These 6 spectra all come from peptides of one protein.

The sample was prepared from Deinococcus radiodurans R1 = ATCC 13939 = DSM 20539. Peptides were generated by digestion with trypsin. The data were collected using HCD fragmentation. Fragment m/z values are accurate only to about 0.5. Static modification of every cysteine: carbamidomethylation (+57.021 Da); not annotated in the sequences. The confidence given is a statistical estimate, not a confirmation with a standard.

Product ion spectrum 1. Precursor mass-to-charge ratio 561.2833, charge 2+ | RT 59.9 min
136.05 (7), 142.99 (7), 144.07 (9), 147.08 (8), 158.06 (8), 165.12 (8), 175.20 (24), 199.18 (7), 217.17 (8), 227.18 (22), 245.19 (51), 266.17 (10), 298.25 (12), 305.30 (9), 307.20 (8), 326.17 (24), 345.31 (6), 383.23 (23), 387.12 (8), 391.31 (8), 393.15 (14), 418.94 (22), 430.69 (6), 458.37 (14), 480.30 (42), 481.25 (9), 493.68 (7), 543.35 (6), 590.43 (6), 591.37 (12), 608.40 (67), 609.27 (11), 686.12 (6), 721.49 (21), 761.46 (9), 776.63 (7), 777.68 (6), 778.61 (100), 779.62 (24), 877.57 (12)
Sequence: EDVGLQSAFR (firm)
Fragment matches: 175.20 is y1 | 217.17 is a2 | 227.18 is b2-H2O | 245.19 is b2 | 326.17 is b3-H2O | 383.23 is b4-H2O | 480.30 is y4 | 481.25 is y4 iso1 | 590.43 is y5-H2O | 591.37 is y5-NH3 | 608.40 is y5 | 609.27 is y5 iso1 | 721.49 is y6 | 761.46 is y7-NH3 | 778.61 is y7 | 779.62 is y7 iso1 | 877.57 is y8

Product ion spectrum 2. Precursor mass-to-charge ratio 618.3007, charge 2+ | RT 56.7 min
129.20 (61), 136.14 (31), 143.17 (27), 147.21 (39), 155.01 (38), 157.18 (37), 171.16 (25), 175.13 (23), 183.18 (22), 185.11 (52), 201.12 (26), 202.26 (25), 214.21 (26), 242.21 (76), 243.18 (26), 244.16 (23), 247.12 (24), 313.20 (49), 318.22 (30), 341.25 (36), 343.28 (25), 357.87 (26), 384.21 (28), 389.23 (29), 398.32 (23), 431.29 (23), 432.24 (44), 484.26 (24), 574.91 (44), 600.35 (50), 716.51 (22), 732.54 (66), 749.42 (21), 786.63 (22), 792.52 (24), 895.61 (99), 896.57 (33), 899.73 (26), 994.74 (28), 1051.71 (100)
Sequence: SPGVYFTSSYK (firm)
Fragment matches: 129.20 is y1-H2O | 136.14 is immonium Y | 147.21 is y1 | 157.18 is a2 | 185.11 is b2 | 214.21 is a3 | 242.21 is b3 | 341.25 is b4 | 357.87 is y6-H2O++ | 484.26 is y4 | 574.91 is y10++ | 732.54 is y6 | 895.61 is y7 | 896.57 is y7 iso1 | 994.74 is y8 | 1051.71 is y9

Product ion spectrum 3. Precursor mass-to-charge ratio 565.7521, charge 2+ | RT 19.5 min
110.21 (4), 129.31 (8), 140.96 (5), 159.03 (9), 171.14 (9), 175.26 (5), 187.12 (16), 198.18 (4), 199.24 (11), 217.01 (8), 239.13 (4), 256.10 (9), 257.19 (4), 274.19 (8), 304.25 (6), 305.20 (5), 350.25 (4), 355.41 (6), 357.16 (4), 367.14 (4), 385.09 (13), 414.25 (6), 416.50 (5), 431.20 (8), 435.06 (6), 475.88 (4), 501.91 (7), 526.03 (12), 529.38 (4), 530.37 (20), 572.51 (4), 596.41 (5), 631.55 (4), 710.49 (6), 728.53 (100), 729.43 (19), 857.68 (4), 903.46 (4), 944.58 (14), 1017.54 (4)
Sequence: GESEPTPEER (firm)
Fragment matches: 159.03 is a2 | 175.26 is y1 | 187.12 is b2 | 256.10 is b3-H2O | 274.19 is b3 | 304.25 is y2 | 385.09 is b4-H2O | 530.37 is y4 | 710.49 is y6-H2O | 728.53 is y6 | 729.43 is y6 iso1 | 944.58 is y8

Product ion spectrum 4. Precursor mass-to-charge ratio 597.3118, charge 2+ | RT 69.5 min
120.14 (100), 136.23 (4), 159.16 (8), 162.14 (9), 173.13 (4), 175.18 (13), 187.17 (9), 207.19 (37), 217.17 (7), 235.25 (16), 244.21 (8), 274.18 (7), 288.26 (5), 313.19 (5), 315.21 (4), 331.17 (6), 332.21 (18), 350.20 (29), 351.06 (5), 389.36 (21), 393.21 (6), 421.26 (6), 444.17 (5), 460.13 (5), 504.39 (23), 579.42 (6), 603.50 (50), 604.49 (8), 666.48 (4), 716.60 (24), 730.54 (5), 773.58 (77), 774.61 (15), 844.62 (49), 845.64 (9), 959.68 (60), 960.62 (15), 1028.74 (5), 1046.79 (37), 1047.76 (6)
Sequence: FSDAGLVDTIR (firm)
Fragment matches: 175.18 is y1 | 207.19 is a2 | 217.17 is b2-H2O | 235.25 is b2 | 288.26 is y2 | 332.21 is b3-H2O | 350.20 is b3 | 351.06 is b3 iso1 | 389.36 is y3 | 393.21 is a4 | 421.26 is b4 | 504.39 is y4 | 603.50 is y5 | 604.49 is y5 iso1 | 716.60 is y6 | 773.58 is y7 | 774.61 is y7 iso1 | 844.62 is y8 | 845.64 is y8 iso1 | 959.68 is y9 | 960.62 is y9 iso1 | 1028.74 is y10-H2O | 1046.79 is y10 | 1047.76 is y10 iso1

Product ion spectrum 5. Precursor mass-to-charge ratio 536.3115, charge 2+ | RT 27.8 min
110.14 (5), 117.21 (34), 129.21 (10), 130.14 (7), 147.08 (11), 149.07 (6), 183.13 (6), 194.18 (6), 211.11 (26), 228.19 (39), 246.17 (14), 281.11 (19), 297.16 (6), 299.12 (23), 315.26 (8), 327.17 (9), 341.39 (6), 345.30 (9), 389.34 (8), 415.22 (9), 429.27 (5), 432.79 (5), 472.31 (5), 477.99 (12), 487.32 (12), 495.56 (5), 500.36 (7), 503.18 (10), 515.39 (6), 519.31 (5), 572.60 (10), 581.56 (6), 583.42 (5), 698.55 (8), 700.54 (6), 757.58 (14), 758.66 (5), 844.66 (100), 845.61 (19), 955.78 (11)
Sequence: VQSGQGGIVVK (firm)
Fragment matches: 129.21 is y1-H2O | 147.08 is y1 | 211.11 is b2-NH3 | 228.19 is b2 | 246.17 is y2 | 297.16 is b3-H2O | 315.26 is b3 | 345.30 is y3 | 472.31 is a5 | 477.99 is y10-H2O++ | 500.36 is b5 | 515.39 is y5 | 572.60 is y6 | 700.54 is y7 | 757.58 is y8 | 758.66 is y8 iso1 | 844.66 is y9 | 845.61 is y9 iso1

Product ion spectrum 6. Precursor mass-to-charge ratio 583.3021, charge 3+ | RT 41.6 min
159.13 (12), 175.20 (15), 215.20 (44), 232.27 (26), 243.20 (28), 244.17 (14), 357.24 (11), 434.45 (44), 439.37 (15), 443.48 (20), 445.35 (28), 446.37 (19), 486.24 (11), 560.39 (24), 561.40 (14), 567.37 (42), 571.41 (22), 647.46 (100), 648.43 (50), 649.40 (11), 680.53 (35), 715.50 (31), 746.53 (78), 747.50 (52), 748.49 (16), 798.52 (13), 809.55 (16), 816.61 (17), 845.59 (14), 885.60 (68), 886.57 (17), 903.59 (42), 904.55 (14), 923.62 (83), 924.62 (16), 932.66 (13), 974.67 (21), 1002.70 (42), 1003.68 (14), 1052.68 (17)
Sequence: RVVTDSGTSVVSDVNGR (firm)
Fragment matches: 175.20 is y1 | 215.20 is y2-NH3 | 232.27 is y2 | 439.37 is b4-NH3 | 443.48 is b9-H2O++ | 445.35 is y4 | 560.39 is y5 | 571.41 is b5 | 647.46 is y6 | 648.43 is y6 iso1 | 715.50 is b7 | 746.53 is y7 | 798.52 is b8-H2O | 816.61 is b8 | 845.59 is y8 | 885.60 is b9-H2O | 886.57 is b9-H2O iso1 | 903.59 is b9 | 904.55 is b9 iso1 | 932.66 is y9 | 1002.70 is b10 | 1003.68 is b10 iso1

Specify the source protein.
DNA-directed RNA polymerase subunit beta (rpoB, Q9RVV9).

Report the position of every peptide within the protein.
EDVGLQSAFR (47-56), SPGVYFTSSYK (159-169), FSDAGLVDTIR (313-323), RVVTDSGTSVVSDVNGR (616-632), GESEPTPEER (802-811), VQSGQGGIVVK (831-841).

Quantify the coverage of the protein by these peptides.
That is 70 of 1159 residues, so 6%.